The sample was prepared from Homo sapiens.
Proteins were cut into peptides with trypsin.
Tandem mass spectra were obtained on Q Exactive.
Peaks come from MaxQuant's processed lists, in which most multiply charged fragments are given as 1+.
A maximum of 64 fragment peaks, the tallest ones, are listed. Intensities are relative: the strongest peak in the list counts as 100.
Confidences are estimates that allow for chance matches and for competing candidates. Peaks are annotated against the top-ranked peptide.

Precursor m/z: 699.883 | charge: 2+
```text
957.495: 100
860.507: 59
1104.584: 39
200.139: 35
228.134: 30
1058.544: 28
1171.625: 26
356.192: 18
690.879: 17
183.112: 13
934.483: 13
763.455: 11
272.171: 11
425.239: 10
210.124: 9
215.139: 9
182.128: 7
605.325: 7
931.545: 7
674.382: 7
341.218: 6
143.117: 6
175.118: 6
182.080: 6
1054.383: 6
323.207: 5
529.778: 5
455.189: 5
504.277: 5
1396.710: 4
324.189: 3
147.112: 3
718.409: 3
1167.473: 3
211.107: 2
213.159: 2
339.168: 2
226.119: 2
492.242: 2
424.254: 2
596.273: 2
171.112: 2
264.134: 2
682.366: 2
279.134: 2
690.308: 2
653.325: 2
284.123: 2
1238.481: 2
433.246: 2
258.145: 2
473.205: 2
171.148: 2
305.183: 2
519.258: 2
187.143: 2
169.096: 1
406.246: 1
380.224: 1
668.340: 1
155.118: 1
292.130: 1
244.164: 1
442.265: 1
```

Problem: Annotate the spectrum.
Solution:
147.112  y1 +K
305.183  y3 +SA
433.246  y4 +Q
504.277  y5 +A
674.382  y7 +GI
957.495  y10 +PGE
1058.544  y11 +T
529.778  y11^2+
1171.625  y12 +I
228.134  b2 +QV
341.218  b3 +I
442.265  b4 +T
210.124  b2-H2O
211.107  b2-NH3
323.207  b3-H2O
324.189  b3-NH3
424.254  b4-H2O
425.239  b4-NH3
200.139  a2
690.879  precursor-H2O^2+
143.117  internal GI-CO
171.112  internal GI
187.143  internal IT-CO
213.159  internal VI
215.139  internal IT
284.123  internal PGE

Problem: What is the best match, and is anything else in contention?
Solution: QVITPGEGIAQSAK 99%

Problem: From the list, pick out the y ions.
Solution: y1, y3, y4, y5, y7, y10, y11 and y12.